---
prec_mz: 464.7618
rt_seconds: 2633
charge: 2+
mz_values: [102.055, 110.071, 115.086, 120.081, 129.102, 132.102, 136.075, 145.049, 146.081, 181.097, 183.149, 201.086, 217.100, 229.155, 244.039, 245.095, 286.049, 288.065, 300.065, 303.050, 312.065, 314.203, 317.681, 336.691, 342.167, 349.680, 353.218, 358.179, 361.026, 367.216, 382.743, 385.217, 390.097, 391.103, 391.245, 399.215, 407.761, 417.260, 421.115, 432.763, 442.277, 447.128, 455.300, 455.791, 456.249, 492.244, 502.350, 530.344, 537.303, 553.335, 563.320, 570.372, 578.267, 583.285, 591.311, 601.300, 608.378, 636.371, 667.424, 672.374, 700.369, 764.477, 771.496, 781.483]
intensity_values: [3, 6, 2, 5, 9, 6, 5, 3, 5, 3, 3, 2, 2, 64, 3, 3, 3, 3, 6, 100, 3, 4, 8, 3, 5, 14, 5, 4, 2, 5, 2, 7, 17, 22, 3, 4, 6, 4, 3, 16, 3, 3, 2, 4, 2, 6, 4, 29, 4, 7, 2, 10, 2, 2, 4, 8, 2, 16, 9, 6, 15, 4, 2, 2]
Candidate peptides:
1. M(ox)PLKDVPL, confident
Modifications: oxidation on M1
Precursor error: -1.0 ppm
Matched intensity: 32%
Cleavages seen: 6 of 7
From protein: GON-4-like protein (GON4L, Q3T8J9)
Protein positions: 499-506
Taxon: Homo sapiens
Measured neutral mass: 927.509 Da
Order not fixed by the main ion series: K4-D5
Assigned peaks:
132.102 y1
181.097 b2-CH4SO
217.100 a2
229.155 y2
245.095 b2
358.179 b3
391.245 y7^2+
399.215 b7^2+
432.763 precursor-CH4SO^2+
456.249 precursor-NH3^2+
537.303 b5-CH4SO
553.335 y5-H2O
583.285 b5-H2O
601.300 b5
636.371 b6-CH4SO
672.374 a6
700.369 b6
781.483 y7

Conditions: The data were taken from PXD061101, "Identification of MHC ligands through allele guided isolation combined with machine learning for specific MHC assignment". The material is from Homo sapiens. Recorded for this sample: strain: LP-1; material: cell line MHC class I immunopeptides; extract: sequential acetonitrile elution (mix). Digestion enzyme: none used. Acquired on Q Exactive with HCD.